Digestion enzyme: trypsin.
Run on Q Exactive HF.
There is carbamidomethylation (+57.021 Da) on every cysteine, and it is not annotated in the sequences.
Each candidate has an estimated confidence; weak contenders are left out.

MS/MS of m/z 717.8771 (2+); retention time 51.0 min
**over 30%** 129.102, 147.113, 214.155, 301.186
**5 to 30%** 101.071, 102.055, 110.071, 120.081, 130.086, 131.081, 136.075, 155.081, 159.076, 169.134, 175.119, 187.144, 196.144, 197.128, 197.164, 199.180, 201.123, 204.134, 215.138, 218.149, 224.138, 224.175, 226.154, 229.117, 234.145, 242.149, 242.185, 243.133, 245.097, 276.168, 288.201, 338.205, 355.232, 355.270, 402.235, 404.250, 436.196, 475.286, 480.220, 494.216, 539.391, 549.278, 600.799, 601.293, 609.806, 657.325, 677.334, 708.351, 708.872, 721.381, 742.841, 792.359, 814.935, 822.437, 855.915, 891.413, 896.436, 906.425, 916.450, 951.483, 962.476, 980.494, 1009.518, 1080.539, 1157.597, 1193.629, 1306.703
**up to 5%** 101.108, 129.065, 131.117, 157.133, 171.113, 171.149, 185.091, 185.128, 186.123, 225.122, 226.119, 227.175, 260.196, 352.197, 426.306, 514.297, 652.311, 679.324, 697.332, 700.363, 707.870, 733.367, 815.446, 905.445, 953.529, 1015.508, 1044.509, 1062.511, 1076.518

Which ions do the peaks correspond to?
147.113 -> y1 +K | 204.134 -> y2 +G | 301.186 -> y3 +P | 402.235 -> y4 +T | 721.381 -> y7 +GYV | 822.437 -> y8 +T | 951.483 -> y9 +E | 1080.539 -> y10 +E | 1306.703 -> y12 +LL | 242.149 -> b2 +QL | 355.232 -> b3 +L | 129.102 -> y1-H2O | 130.086 -> y1-NH3 | 186.123 -> y2-H2O | 352.197 -> y7-H2O²⁺ | 1062.511 -> y10-H2O | 224.138 -> b2-H2O | 225.122 -> b2-NH3 | 338.205 -> b3-NH3 | 697.332 -> b6-NH3 | 916.450 -> b8-H2O | 1015.508 -> b9-H2O | 101.071 -> a1 | 214.155 -> a2 | 708.872 -> prec-H2O²⁺ | 101.108 -> immonium K | 102.055 -> immonium E | 136.075 -> immonium Y

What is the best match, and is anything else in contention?
QLLEETGYVTPGK
Confidence: 99%

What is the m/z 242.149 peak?
m/z: 242.149 | Ion: b2 | Description: the first 2 residues (QL), charge 1+

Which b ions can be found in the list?
b2 and b3.

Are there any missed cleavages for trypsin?
Count: 0.

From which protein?
Rho GTPase-activating protein 190 (A0A7M7PY54), residues 443 to 455 (not unique: other genes encoding it, 9).